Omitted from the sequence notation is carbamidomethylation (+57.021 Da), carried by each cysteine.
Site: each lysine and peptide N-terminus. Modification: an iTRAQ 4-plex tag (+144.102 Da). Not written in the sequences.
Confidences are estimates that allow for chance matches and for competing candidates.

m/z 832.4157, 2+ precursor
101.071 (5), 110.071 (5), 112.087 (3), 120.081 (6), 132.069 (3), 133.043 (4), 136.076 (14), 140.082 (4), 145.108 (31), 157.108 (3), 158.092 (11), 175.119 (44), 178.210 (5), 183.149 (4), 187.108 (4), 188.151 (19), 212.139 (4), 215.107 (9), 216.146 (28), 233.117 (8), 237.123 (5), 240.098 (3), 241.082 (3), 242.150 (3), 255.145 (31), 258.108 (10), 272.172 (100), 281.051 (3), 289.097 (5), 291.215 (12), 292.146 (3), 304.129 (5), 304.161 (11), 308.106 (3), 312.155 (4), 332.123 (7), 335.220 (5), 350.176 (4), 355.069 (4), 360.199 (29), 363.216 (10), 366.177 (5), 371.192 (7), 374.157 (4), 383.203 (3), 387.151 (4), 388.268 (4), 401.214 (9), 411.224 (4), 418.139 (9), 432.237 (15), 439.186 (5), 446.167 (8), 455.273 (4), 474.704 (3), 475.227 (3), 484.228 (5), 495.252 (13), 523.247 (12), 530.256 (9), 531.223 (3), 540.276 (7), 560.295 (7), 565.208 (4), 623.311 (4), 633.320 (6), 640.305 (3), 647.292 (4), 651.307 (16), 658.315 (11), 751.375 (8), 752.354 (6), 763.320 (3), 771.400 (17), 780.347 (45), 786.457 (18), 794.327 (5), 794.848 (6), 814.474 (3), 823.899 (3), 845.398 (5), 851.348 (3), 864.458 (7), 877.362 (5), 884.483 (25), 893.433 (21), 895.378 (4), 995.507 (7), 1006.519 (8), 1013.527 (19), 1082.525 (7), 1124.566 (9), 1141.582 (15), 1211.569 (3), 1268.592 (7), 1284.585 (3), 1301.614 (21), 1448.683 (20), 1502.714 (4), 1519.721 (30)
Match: AFCQELLQEEPR (prob. 0.99)
Theoretical neutral mass: 1662.8157 Da; Mass error: +0.7 ppm; Intensity explained: 65%; Bond coverage: 11 of 11; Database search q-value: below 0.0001; Order taken from the database: none
Ions assigned: 101.071 is imm(Q), 112.087 is imm(R-NH3), 120.081 is imm(F), 133.043 is imm(C(cam)), 145.108 is whole tag, 157.108 is y(1)-H2O, 158.092 is y(1)-NH3, 175.119 is y(1), 188.151 is a(1), 216.146 is b(1), 240.098 is internal QE-H2O, 242.150 is internal LQ, 255.145 is y(2)-NH3, 258.108 is internal QE, 272.172 is y(2), 289.097 is internal CQ, 308.106 is internal FC, 335.220 is a(2), 363.216 is b(2), 371.192 is internal QEL, 383.203 is y(3)-H2O, 387.151 is internal QEE, 401.214 is y(3), 418.139 is internal CQE, 495.252 is a(3), 523.247 is b(3), 530.256 is y(4), 531.223 is internal CQEL, 565.208 is internal FCQE, 623.311 is a(4), 640.305 is y(5)-H2O, 651.307 is b(4), 658.315 is y(5), 752.354 is a(5), 763.320 is b(5)-NH3, 771.400 is y(6), 780.347 is b(5), 823.899 is parent-NH3++, 884.483 is y(7), 893.433 is b(6), 995.507 is y(8)-H2O, 1006.519 is b(7), 1013.527 is y(8), 1124.566 is y(9)-NH3, 1141.582 is y(9), 1284.585 is y(10)-NH3, 1301.614 is y(10), 1448.683 is y(11)

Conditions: Sampled organism(s): Mus musculus. Protein digestion was performed with trypsin. MS/MS acquired on Q Exactive.